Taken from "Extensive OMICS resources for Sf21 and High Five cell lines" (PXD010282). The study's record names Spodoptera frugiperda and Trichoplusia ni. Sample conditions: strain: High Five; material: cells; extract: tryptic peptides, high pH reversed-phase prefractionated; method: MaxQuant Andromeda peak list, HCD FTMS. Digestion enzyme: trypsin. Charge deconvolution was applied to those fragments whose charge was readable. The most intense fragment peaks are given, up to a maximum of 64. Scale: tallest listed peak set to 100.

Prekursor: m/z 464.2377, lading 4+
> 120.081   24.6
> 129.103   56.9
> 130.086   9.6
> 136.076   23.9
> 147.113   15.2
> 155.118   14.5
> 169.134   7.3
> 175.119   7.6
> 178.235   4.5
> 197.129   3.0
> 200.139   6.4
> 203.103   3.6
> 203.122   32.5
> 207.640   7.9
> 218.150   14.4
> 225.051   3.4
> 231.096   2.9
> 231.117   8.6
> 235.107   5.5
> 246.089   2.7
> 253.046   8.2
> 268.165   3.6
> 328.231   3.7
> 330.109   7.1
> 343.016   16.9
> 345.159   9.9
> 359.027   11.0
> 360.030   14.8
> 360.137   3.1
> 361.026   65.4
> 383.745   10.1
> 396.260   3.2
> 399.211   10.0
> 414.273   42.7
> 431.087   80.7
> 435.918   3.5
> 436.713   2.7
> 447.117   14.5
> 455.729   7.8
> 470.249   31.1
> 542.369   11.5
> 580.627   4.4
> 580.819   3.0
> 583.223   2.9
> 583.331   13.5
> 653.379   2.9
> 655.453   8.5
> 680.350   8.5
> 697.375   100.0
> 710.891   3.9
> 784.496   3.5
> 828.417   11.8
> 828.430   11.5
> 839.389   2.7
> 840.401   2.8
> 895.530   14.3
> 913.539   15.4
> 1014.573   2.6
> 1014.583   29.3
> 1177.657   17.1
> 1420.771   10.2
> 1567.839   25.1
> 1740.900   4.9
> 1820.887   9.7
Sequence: NGDFDKYTEELKPVAK 99%
PTMs: none
Formula: C83H128N20O28
Backbone bonds with an ion: 13 of 15
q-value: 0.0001
Assigned peaks:
immonium F 120.081
y1-H2O 129.103
y1-NH3 130.086
immonium Y 136.076
y1 147.113
y2-H2O 200.139
y4++ 207.640
y2 218.150
PVA internal 268.165
y6++ 328.231
y7-H2O++ 383.745
y4-H2O 396.260
y4 414.273
y11+++ 435.918
y5 542.369
y15+++ 580.627
y10-NH3++ 580.819
y11++ 653.379
y6 655.453
y12++ 710.891
y7 784.496
y8-H2O 895.530
y8 913.539
y9 1014.583
y10 1177.657
y12 1420.771
y13 1567.839